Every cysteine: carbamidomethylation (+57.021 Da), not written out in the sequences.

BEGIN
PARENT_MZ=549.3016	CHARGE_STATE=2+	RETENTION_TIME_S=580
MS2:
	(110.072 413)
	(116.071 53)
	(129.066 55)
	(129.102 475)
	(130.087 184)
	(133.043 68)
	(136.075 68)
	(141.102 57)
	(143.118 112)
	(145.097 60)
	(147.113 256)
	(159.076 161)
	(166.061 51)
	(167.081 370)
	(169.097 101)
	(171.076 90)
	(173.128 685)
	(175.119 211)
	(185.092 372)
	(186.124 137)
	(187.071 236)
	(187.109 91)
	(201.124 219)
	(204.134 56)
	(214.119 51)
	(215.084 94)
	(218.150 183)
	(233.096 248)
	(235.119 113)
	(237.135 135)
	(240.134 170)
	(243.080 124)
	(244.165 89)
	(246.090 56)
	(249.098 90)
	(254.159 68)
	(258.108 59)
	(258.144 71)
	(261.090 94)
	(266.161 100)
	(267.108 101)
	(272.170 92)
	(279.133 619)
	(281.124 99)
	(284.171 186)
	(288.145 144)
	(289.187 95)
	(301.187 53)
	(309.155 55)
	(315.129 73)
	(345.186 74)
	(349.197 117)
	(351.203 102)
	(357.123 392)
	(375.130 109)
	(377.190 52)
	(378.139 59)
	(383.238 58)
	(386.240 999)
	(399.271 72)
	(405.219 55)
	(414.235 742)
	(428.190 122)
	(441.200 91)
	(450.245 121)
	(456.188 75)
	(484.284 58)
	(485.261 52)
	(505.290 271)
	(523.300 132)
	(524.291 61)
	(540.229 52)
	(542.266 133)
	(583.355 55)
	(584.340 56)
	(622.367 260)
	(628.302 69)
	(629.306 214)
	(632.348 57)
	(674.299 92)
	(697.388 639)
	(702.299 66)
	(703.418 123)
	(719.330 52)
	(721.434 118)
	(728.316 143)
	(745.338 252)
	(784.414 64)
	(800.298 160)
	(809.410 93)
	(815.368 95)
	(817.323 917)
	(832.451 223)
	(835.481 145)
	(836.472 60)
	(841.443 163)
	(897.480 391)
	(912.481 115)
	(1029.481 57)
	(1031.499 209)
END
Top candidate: TVAQDVTVHK
Conf.: 99%
Modified residues: none | Elemental formula: C47H80N14O16 | Theoretical neutral mass: 1096.5877 Da | Explained intensity: 20% | Protein's organism: Apis mellifera | Measured neutral mass: 1096.589 Da | Residues the ladder does not order: T1-V2, A3-D5
Ion assignments:
- y1, 147.113
- y2, 284.171
- y3, 383.238
- y4, 484.284
- y5, 583.355
- y8, 897.480
- b2, 201.124
- y1-H2O, 129.102
- y1-NH3, 130.087
- y2-H2O, 266.161
- y7-NH3, 809.410
- y7-NH3^2, 405.219
- a2, 173.128
- a3, 244.165
- immonium H, 110.072
Probable co-eluting peptide: EMNVVHPAAK [z=2] - y2 218.150, b2 261.090, y3 289.187, b3 375.130, y4 386.240, y5 523.300, y6 622.367, y7 721.434, y8 835.481

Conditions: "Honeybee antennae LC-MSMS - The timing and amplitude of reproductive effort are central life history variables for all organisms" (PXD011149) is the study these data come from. The sample was taken from Apis mellifera. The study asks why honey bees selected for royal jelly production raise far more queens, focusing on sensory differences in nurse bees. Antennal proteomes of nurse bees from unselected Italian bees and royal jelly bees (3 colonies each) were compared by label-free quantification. enzyme=trypsin. Instrument of acquisition: Q Exactive.